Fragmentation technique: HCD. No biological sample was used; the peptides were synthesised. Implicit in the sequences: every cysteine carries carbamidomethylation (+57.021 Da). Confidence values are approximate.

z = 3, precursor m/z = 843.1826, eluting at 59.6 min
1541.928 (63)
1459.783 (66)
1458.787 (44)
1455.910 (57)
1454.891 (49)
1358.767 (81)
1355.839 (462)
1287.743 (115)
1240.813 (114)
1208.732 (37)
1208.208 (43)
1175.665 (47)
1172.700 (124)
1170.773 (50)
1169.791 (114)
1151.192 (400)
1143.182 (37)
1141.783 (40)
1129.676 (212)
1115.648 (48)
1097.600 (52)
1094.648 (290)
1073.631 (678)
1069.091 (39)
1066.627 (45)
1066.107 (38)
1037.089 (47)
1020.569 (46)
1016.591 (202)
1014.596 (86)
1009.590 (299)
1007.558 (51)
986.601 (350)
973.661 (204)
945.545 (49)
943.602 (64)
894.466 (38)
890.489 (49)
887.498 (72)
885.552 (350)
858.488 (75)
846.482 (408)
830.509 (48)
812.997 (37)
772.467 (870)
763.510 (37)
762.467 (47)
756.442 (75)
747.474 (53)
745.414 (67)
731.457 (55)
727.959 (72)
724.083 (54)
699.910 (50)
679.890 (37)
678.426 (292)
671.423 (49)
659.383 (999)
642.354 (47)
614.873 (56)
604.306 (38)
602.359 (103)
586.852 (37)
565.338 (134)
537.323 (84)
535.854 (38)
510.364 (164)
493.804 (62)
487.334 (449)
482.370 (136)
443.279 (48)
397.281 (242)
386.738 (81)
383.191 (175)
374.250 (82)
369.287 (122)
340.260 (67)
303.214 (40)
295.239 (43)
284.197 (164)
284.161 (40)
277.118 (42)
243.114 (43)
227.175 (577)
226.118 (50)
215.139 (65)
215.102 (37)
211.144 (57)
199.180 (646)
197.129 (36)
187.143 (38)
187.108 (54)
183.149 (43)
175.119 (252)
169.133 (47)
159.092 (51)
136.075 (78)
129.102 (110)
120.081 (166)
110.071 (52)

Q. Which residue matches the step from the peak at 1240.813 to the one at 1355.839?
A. The separation is 115.026, consistent with aspartate (D) at residue mass 115.027.

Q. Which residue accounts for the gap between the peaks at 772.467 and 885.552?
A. Difference 113.085, in line with leucine or isoleucine (L/I) (residue mass 113.084).

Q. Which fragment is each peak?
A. 169.133 is int PV-CO | 175.119 is y1 | 183.149 is int LP-CO | 187.108 is int VS | 187.143 is int TL-CO | 197.129 is int PV | 199.180 is a2 | 211.144 is int LP | 215.102 is int DV | 215.139 is int TL | 227.175 is b2 | 284.197 is int LLG | 303.214 is y2 | 340.260 is b3 | 369.287 is a4 | 374.250 is y3 | 383.191 is int PVAD | 386.738 is y7++ | 397.281 is b4 | 443.279 is y8++ | 482.370 is a5 | 487.334 is y4 | 493.804 is y9++ | 510.364 is b5 | 535.854 is b10++ | 537.323 is y10++ | 586.852 is y11++ | 602.359 is y5 | 642.354 is y6-NH3 | 659.383 is y6 | 678.426 is b13++ | 679.890 is y13++ | 727.959 is b14++ | 762.467 is b15-H2O++ | 763.510 is b7 | 772.467 is y7 | 812.997 is b16-H2O++ | 885.552 is y8 | 973.661 is b9 | 986.601 is y9 | 1009.590 is y19++ | 1073.631 is y10 | 1094.648 is y21++ | 1141.783 is a11 | 1151.192 is y22++ | 1169.791 is b11 | 1172.700 is y11 | 1240.813 is b12 | 1287.743 is y12 | 1355.839 is b13 | 1358.767 is y13 | 1541.928 is b15

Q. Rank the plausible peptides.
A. LLLGLPRPLPVADVSTLLGDIAKR
Posterior probability: 0.99
Alternatives: none

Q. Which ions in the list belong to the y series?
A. y1, y2, y3, y4, y5, y6, y7, y8, y9, y10, y11, y12, y13, y19, y21 and y22.

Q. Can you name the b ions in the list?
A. b2, b3, b4, b5, b7, b9, b10, b11, b12, b13, b14 and b15.

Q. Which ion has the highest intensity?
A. m/z 659.383: y6, the last 6 residues (GDIAKR), charge 1+.

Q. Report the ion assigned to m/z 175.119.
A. m/z 175.119: y1, the last residue (R), charge 1+.